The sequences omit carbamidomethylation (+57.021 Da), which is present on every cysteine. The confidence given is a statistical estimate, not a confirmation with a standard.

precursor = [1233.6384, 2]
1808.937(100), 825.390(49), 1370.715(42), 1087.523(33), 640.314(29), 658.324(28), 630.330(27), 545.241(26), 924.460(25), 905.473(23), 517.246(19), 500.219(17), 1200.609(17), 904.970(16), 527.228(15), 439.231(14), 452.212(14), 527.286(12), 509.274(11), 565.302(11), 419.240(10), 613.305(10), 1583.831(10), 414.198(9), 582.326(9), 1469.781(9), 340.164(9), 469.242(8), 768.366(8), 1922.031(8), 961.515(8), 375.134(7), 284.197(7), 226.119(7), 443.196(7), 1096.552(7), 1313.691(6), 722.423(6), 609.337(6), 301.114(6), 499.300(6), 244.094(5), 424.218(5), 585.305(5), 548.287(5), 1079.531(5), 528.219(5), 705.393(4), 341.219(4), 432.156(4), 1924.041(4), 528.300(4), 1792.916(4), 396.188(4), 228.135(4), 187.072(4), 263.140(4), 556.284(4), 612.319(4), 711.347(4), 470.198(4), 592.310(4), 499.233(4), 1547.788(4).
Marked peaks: 187.072 [internal GE]; 226.119 [internal PQ]; 244.094 [internal GGE]; 263.140 [y(2)]; 284.197 [internal GLL]; 301.114 [internal GGEG]; 340.164 [internal PQN]; 375.134 [b(4)]; 419.240 [y(3)]; 432.156 [b(5)]; 439.231 [internal PQNV]; 517.246 [a(6)]; 527.228 [b(6)-H2O]; 545.241 [b(6)]; 548.287 [y(4)]; 609.337 [internal PQNVGL]; 630.330 [a(7)]; 640.314 [b(7)-H2O]; 658.324 [b(7)]; 711.347 [y(5)]; 768.366 [y(6)]; 825.390 [y(7)]; 904.970 [y(16)++]; 905.473 [y(16)++ 13C]; 924.460 [y(8)]; 961.515 [y(17)++]; 1079.531 [b(11)-NH3]; 1087.523 [y(9)]; 1096.552 [b(11)]; 1200.609 [y(10)]; 1313.691 [y(11)]; 1370.715 [y(12)]; 1469.781 [y(13)]; 1583.831 [y(14)]; 1808.937 [y(16)]; 1922.031 [y(17)]
Possible identities:
#1 MGGEGLLPQNVGLLYVGGYERPF [0.99]
PTMs: none
Theoretical neutral mass: 2465.2413 Da
Error: +8.5 ppm
Bonds covered: 17 of 22
From protein: mRNA-capping enzyme (RNGTT, O60942)
Species: Homo sapiens
Neutral mass: 2465.262 Da
Residues the ladder does not order: M1-E4, P8-Q9, P22-F23

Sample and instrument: Taxonomy: Homo sapiens. Dissociation method: HCD.